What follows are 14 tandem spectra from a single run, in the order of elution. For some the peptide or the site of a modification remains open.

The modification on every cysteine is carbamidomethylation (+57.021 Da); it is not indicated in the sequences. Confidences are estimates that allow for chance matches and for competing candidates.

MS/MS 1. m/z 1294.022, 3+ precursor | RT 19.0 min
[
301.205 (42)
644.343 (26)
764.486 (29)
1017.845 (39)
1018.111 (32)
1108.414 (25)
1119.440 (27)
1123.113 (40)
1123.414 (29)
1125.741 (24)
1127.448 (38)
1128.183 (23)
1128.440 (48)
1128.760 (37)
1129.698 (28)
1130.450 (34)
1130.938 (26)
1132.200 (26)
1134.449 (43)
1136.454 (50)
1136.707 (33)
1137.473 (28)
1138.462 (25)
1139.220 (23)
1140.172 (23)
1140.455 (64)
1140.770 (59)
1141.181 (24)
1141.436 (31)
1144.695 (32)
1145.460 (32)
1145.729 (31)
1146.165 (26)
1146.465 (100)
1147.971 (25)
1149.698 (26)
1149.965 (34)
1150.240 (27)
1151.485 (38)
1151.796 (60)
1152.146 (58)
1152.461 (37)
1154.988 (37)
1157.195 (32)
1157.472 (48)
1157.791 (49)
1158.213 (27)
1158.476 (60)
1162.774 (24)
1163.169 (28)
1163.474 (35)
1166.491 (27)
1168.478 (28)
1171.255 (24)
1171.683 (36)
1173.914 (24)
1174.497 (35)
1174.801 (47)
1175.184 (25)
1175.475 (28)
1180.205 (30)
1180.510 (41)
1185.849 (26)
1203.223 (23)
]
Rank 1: none found

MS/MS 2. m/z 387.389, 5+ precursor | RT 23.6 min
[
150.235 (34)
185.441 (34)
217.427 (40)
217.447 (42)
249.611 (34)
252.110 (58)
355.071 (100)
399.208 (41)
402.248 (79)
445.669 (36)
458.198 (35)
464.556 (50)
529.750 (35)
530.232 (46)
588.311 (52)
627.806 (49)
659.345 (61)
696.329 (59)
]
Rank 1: AANADVHNEEHENLNKK (toss-up, 55%)
Assignments: 464.556 -> y11+++; 627.806 -> y10++; 696.329 -> y11++

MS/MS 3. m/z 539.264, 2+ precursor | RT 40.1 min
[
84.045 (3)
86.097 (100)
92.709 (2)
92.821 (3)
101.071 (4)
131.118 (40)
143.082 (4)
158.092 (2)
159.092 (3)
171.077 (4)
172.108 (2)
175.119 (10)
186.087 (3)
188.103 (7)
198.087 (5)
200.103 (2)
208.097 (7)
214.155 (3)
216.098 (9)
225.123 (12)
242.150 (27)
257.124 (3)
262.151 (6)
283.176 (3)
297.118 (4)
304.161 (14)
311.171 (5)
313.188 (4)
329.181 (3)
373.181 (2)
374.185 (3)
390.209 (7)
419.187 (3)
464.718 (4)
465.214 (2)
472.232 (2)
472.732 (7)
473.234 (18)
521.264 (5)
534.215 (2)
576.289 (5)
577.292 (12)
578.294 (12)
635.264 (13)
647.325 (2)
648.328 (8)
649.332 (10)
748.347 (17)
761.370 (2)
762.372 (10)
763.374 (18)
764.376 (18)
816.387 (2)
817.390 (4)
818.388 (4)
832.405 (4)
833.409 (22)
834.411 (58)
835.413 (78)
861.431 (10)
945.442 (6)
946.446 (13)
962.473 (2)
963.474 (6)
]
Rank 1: no reliable match

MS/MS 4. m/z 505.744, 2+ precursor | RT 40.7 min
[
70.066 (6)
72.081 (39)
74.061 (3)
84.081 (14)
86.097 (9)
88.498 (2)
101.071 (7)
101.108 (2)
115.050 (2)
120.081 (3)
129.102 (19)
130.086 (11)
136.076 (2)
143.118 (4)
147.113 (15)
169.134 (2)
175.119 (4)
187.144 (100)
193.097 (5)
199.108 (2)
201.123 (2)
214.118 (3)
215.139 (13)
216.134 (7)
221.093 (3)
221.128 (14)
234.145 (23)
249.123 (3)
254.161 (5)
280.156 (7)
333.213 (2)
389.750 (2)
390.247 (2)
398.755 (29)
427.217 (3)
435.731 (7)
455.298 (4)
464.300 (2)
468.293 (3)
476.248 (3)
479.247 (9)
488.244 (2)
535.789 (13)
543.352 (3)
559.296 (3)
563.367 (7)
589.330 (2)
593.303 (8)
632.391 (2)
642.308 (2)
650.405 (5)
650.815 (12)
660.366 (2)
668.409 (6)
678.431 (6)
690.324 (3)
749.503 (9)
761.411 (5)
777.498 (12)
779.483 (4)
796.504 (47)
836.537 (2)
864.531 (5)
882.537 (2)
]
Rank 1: not identified

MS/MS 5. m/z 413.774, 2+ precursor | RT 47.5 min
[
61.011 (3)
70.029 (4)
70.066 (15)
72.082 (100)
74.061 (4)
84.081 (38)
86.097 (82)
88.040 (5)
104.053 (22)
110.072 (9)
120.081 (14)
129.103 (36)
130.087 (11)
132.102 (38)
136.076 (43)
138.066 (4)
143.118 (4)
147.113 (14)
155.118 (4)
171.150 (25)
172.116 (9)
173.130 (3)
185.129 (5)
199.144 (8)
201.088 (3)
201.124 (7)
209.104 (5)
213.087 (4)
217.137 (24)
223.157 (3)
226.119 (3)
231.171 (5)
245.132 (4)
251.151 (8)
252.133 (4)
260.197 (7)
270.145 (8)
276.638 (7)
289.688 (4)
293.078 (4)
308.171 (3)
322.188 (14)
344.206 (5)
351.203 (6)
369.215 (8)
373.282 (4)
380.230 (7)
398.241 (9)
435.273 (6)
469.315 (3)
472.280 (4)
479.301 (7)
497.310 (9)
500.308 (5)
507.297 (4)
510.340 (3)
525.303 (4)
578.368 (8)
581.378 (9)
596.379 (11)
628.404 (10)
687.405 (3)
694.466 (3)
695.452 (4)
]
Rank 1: unknown

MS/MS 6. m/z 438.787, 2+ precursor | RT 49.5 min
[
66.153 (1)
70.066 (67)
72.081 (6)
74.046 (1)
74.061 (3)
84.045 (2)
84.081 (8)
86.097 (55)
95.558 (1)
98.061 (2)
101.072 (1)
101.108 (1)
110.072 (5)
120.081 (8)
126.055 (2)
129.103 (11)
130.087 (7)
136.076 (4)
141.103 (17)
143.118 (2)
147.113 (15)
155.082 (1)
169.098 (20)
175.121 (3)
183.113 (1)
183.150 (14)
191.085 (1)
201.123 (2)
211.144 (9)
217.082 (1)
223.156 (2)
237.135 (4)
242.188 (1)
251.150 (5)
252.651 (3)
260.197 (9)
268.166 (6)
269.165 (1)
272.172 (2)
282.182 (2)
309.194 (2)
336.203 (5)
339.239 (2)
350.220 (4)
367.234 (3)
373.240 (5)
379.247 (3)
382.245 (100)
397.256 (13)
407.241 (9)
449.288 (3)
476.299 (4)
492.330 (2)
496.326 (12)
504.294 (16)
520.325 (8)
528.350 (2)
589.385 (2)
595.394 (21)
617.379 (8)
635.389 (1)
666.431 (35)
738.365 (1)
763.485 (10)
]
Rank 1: no peptide assigned

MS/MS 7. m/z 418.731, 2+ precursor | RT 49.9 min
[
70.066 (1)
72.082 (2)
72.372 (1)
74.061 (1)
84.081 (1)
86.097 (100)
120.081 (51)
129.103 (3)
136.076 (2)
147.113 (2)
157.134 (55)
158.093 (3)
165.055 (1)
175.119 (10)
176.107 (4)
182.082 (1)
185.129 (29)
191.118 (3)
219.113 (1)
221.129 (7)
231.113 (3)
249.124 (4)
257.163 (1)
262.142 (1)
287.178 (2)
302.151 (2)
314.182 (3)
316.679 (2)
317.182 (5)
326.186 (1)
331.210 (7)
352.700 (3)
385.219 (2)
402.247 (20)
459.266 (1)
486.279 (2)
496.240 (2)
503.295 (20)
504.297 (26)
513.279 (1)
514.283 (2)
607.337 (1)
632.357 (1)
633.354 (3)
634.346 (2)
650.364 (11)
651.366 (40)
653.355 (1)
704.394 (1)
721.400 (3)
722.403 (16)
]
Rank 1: unidentified
Some peaks fit a peptide that may have been co-isolated: LAFTAGVR (2+), giving 175.119 -> y1+; 185.129 -> b2+; 331.210 -> y3+; 402.247 -> y4+; 503.295 -> y5+; 650.364 -> y6+; 721.400 -> y7+

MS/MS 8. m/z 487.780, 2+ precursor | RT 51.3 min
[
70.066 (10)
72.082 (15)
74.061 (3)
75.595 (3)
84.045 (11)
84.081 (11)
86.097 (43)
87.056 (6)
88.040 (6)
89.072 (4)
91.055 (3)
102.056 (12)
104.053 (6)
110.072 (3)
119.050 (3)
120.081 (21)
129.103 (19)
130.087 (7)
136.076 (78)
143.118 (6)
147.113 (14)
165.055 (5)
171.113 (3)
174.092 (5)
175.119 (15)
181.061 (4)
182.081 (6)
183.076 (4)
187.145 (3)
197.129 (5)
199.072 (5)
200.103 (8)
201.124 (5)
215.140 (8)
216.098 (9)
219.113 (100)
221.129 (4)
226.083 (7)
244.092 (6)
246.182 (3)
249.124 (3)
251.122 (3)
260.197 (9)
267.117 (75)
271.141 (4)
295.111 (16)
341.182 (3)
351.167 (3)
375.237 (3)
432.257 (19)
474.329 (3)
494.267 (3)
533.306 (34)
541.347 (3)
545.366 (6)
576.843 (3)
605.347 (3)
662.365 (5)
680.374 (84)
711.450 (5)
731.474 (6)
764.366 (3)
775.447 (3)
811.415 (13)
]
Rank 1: NESVATILK (likely, 70%)
Assignments: 72.082 -> V immonium; 74.061 -> T immonium; 84.045 -> E-H2O immonium; 84.081 -> K-NH3 immonium; 86.097 -> L/I immonium; 87.056 -> a1+; 102.056 -> E immonium; 129.103 -> y1-H2O+; 130.087 -> y1-NH3+; 147.113 -> y1+; 216.098 -> a2+; 226.083 -> b2-H2O+; 244.092 -> b2+; 260.197 -> y2+; 474.329 -> y4+; 545.366 -> y5+; 731.474 -> y7+; 811.415 -> b8-NH3+
Probable co-eluting peptide: YMFTGTVR (2+), giving 175.119 -> y1+; 295.111 -> b2+; 375.237 -> y3+; 432.257 -> y4+; 533.306 -> y5+; 680.374 -> y6+

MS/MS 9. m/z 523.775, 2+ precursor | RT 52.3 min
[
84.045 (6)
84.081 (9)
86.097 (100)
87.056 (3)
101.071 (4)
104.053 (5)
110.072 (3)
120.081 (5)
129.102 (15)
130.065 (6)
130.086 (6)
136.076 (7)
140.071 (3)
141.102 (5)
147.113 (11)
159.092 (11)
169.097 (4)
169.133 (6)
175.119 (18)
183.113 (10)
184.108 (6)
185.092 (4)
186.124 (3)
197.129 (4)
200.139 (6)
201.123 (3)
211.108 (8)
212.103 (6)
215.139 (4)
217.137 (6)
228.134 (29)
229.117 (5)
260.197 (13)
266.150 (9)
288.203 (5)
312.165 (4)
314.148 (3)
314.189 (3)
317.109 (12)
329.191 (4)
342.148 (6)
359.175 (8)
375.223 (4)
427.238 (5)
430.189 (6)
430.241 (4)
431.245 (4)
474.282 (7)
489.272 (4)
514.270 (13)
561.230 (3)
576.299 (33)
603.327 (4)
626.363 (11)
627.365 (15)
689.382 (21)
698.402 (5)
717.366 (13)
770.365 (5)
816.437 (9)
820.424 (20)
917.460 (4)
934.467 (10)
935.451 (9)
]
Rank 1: unidentified
Some peaks fit a peptide that may have been co-isolated: INMISNDLK (2+), giving 147.113 -> y1+; 228.134 -> b2+; 260.197 -> y2+; 359.175 -> b3+; 375.223 -> y3+; 576.299 -> y5+; 689.382 -> y6+; 820.424 -> y7+; 934.467 -> y8+

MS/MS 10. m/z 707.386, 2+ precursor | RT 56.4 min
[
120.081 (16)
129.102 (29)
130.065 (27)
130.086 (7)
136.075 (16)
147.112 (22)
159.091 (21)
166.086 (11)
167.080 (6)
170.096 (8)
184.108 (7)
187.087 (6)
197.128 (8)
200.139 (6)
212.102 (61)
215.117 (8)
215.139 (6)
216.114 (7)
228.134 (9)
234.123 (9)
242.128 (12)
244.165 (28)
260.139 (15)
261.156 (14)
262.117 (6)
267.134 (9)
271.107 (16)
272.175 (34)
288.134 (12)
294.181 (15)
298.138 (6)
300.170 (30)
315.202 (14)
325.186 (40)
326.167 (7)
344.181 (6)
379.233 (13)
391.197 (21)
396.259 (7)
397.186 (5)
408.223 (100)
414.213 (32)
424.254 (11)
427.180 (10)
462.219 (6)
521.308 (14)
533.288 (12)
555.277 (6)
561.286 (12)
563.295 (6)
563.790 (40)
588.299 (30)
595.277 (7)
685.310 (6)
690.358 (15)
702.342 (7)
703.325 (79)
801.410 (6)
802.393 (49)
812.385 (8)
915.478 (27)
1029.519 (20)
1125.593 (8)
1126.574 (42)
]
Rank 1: no peptide assigned

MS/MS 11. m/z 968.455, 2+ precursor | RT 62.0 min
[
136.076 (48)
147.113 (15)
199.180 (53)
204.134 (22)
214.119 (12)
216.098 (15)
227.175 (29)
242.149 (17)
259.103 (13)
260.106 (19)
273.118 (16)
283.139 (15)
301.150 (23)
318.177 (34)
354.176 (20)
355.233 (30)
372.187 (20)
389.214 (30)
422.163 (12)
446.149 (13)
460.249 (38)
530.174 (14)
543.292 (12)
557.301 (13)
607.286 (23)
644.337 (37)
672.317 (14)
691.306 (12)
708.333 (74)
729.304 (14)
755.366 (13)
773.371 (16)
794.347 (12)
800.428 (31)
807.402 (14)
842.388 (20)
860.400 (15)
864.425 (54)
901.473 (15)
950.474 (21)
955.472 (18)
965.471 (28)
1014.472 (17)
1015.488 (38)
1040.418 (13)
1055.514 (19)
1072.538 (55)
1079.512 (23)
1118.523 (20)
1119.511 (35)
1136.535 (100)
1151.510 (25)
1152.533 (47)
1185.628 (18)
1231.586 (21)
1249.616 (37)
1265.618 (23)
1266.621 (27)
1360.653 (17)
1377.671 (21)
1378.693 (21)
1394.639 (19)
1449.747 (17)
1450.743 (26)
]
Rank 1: unknown

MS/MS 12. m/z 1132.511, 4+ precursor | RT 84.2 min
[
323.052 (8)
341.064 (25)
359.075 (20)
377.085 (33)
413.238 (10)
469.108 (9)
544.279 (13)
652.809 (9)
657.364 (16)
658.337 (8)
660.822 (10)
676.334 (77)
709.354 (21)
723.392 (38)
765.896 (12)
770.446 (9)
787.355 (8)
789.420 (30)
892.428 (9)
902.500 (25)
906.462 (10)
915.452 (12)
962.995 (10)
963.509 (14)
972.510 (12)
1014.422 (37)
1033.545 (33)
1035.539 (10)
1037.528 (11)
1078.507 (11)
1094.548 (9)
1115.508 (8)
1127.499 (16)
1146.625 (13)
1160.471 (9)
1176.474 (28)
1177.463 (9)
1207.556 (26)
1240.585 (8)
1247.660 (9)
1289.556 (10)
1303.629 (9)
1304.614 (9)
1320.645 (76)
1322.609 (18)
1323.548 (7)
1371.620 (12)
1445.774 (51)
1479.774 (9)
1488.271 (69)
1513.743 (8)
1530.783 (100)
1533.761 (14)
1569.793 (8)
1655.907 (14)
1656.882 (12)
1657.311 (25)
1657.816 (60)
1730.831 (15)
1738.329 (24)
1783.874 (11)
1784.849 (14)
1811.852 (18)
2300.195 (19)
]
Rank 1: no reliable match

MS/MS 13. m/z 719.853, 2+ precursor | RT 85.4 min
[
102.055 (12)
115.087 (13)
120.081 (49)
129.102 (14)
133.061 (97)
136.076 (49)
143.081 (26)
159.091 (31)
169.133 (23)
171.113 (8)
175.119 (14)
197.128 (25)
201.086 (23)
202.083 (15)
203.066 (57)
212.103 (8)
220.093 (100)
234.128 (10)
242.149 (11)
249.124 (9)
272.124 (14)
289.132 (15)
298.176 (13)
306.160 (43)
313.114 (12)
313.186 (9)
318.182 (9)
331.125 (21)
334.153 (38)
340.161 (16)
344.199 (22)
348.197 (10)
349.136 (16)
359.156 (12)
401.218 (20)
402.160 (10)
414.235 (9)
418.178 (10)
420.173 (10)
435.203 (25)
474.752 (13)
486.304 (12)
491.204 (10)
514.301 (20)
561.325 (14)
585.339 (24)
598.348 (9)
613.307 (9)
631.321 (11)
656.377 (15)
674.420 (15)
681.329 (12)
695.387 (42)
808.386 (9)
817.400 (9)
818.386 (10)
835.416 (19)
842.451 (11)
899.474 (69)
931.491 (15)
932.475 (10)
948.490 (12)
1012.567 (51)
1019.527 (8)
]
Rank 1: no confident match

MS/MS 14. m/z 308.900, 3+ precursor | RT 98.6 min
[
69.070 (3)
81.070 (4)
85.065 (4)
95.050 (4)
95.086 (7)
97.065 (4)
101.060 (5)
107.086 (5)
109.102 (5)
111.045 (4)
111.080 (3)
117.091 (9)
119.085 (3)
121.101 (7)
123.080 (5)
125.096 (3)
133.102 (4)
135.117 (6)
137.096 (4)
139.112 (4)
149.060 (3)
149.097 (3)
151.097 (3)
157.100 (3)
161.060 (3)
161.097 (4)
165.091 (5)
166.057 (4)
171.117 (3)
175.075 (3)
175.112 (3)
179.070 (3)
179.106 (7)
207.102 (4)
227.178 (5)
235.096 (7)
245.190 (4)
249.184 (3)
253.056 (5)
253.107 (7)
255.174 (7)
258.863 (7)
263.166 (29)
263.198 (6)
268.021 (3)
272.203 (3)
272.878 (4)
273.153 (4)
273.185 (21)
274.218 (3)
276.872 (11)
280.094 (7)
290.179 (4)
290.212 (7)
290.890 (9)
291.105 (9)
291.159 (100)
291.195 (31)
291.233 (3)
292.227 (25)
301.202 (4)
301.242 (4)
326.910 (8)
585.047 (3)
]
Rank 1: no reliable match

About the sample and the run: Species: Segatella baroniae B14. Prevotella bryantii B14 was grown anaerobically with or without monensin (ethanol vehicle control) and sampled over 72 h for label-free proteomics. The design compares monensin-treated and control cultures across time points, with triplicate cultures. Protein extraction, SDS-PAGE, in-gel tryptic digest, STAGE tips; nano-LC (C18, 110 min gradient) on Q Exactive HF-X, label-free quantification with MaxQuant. Conditions of this sample: strain: B14; material: cells; medium: M2-B. Enzyme: trypsin. Precursor fragmentation: HCD.